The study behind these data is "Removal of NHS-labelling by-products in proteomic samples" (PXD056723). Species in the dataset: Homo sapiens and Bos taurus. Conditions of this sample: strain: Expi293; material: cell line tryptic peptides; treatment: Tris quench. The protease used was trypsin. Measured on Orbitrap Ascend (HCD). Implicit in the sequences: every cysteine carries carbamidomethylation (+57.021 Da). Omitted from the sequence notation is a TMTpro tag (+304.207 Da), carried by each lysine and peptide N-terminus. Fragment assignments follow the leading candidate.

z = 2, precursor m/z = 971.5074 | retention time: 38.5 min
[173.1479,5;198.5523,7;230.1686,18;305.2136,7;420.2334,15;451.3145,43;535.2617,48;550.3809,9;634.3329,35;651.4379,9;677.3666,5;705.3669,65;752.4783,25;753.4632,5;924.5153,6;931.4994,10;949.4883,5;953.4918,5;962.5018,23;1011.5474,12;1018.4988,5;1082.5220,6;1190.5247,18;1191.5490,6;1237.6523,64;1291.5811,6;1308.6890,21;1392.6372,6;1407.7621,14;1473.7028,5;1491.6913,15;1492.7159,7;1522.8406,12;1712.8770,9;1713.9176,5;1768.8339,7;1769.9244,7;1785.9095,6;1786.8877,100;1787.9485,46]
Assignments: {"y1 +K": 451.3145, "y2 +V": 550.3809, "y3 +T": 651.4379, "y4 +T": 752.4783, "y6 +GD": 924.5153, "y7 +S": 1011.5474, "y9 +PE": 1237.6523, "y10 +A": 1308.6890, "y11 +V": 1407.7621, "b1 +D": 420.2334, "b2 +D": 535.2617, "b3 +V": 634.3329, "b4 +A": 705.3669, "b7 +PES": 1018.4988, "b9 +GD": 1190.5247, "b10 +T": 1291.5811, "b11 +T": 1392.6372, "b12 +V": 1491.6913, "b12-H2O": 1473.7028, "parent-H2O²⁺": 962.5018, "tag ion": 305.2136}
Proposed sequence: DDVAPESGDTTVK
P(correct): 0.99
Molecular formula: C70[13C]14H138N16[15N]4O31; Calculated mass: 1941.0188 Da; Precursor error: -9.5 ppm; Cleavages seen: 10 of 12; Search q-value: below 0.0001; Source protein: Ribosomal L1 domain-containing protein 1 (RSL1D1, O76021); Residues: 319-331; Protein's organism: Homo sapiens; Observed mass: 1941.000 Da; Stretches of unproven order: P5-E6, G8-D9